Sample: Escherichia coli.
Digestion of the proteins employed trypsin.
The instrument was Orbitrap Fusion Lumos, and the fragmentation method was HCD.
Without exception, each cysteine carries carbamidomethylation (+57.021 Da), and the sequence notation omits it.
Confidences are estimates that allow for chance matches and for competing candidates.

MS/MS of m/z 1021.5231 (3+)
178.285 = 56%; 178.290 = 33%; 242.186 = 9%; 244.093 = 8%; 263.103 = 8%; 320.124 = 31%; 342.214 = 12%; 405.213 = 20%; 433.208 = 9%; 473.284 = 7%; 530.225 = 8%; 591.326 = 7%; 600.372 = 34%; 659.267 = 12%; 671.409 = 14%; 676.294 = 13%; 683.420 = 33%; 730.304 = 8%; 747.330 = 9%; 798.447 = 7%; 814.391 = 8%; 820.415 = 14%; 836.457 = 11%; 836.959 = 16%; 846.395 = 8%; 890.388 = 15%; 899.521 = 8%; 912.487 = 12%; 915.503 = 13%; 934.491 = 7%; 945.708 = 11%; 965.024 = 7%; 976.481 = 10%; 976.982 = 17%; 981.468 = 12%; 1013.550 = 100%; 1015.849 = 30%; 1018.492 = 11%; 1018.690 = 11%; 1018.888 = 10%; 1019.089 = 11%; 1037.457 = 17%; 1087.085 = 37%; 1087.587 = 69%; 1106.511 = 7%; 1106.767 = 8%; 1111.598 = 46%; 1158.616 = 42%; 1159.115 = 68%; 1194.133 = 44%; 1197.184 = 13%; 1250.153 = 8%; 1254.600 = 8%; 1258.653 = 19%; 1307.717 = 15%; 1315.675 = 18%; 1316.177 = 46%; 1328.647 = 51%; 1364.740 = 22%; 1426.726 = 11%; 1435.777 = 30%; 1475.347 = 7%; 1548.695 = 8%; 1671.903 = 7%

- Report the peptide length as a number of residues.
  30 residues long.

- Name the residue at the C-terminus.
  K (lysine).

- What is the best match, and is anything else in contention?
  FDGLNEAE[Methyl]FPGTVHVAGPVPDDIAPGSVLK (90%)

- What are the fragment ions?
  242.19 [y2-H2O] | 244.09 [int. NE] | 263.10 [b2] | 320.12 [b3] | 405.21 [a4] | 433.21 [b4] | 530.23 [b5-NH3] | 591.33 [int. PGTVHV] | 600.37 [y6] | 659.27 [b6-NH3] | 671.41 [y7] | 676.29 [b6] | 730.30 [b7-NH3] | 747.33 [b7] | 814.39 [b15^2] | 836.46 [y17^2] | 836.96 [y17^2 isotope] | 890.39 [b8] | 899.52 [y9] | 965.02 [y20^2] | 976.48 [b19^2] | 976.98 [b19^2 isotope] | 1013.55 [y21^2] | 1015.85 [prec-NH3^3] | 1037.46 [b9] | 1087.09 [y22^2] | 1087.59 [y22^2 isotope] | 1111.60 [y11] | 1158.62 [y23^2] | 1159.12 [y23^2 isotope] | 1194.13 [y24^2] | 1258.65 [y25^2] | 1307.72 [y13] | 1315.68 [y26^2] | 1316.18 [y26^2 isotope] | 1364.74 [y14] | 1435.78 [y15] | 1671.90 [y17]

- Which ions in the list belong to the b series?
  b2, b3, b4, b6, b7, b8, b9, b15 and b19.

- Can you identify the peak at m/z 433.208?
  The peak at m/z 433.208 belongs to b4, i.e. the first 4 residues (FDGL), charge 1+.

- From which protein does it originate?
  PTS system glucitol/sorbitol-specific EIIA component (srlB, P05706), residues 88 to 117.

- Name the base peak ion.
  What appears at m/z 1013.550 is y21^2, namely the last 21 residues (PGTVHVAGPVPDDIAPGSVLK), charge 2+.